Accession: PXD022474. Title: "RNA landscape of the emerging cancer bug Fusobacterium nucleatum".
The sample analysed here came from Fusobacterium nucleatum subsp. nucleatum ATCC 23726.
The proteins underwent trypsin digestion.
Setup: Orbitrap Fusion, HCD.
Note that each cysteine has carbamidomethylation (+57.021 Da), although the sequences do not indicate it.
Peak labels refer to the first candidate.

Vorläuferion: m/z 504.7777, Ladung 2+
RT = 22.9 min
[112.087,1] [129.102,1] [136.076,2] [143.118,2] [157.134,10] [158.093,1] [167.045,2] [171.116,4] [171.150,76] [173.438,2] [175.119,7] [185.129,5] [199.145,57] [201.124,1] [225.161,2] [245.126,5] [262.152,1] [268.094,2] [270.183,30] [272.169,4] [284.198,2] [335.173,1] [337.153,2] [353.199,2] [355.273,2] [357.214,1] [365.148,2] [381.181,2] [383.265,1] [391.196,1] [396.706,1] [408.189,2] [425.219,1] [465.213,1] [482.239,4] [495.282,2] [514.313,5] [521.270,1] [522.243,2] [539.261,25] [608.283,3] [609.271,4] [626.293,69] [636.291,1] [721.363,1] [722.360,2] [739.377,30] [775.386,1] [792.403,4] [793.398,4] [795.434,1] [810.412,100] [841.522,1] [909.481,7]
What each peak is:
mz,ion
175.119,y1 +R
262.152,y2 +S
425.219,y3 +Y
482.239,y4 +G
539.261,y5 +G
626.293,y6 +S
739.377,y7 +L
810.412,y8 +A
909.481,y9 +V
199.145,b2 +VV
270.183,b3 +A
383.265,b4 +L
158.093,y1-NH3
245.126,y2-NH3
408.189,y3-NH3
465.213,y4-NH3
608.283,y6-H2O
609.271,y6-NH3
721.363,y7-H2O
792.403,y8-H2O
396.706,y8-H2O++
171.150,a2
355.273,a4
157.134,AL-CO internal
185.129,AL internal
201.124,LS internal
284.198,VAL internal
365.148,SGGY internal
112.087,imm. R-NH3
136.076,imm. Y
Peptide: VVALSGGYSR, probability 0.99
Modifications: none | Elemental formula: C44H73N13O14 | Monoisotopic mass: 1007.5400 Da | Error: +0.8 ppm | Matched intensity: 90% | Backbone bonds with an ion: 9 of 9 | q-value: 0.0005 | Neutral mass: 1007.541 Da